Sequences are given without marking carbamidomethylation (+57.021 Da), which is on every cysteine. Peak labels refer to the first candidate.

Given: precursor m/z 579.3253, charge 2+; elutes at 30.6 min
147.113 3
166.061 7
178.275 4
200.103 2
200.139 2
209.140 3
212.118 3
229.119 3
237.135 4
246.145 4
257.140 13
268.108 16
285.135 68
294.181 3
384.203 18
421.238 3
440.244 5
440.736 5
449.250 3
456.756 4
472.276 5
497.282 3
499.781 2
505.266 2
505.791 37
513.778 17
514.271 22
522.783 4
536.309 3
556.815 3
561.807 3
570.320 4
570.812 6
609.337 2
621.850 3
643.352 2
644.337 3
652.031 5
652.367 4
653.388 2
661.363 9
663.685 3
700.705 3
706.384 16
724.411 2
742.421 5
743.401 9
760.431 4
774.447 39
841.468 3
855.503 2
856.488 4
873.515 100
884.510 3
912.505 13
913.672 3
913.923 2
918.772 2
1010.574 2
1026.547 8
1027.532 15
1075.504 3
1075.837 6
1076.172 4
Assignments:
| m/z | ion |
|---|---|
| 246.145 | y2 +NL |
| 505.266 | y5 +TSA |
| 661.363 | y6 +R |
| 774.447 | y7 +L |
| 873.515 | y8 +V |
| 1010.574 | y9 +H |
| 505.791 | y9²⁺ |
| 285.135 | b2 +FH |
| 384.203 | b3 +V |
| 653.388 | b5 +LR |
| 841.468 | b7 +TS |
| 421.238 | b7²⁺ |
| 912.505 | b8 +A |
| 456.756 | b8²⁺ |
| 1026.547 | b9 +N |
| 513.778 | b9²⁺ |
| 229.119 | y2-NH3 |
| 643.352 | y6-H2O |
| 644.337 | y6-NH3 |
| 855.503 | y8-H2O |
| 856.488 | y8-NH3 |
| 257.140 | a2 |
| 884.510 | a8 |
| 570.320 | precursor-H2O²⁺ |
| 570.812 | precursor-NH3²⁺ |
| 209.140 | internal HV-CO |
| 237.135 | internal HV |
Interpretation: FHVLRTSANL
Confidence: very strong, 99%
Other contenders: none in contention
Theoretical neutral mass: 1156.6353 Da
Mass error: +0.7 ppm
Intensity explained: 67%

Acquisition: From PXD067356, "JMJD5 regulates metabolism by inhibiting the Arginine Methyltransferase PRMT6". Species in the dataset: Homo sapiens and Mus musculus. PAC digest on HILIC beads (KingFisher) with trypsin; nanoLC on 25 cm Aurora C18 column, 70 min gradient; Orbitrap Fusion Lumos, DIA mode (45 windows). Sample conditions: genotype: JMJD5 wild type. Proteins were subjected to digestion with trypsin. Measured on Orbitrap Fusion Lumos (HCD).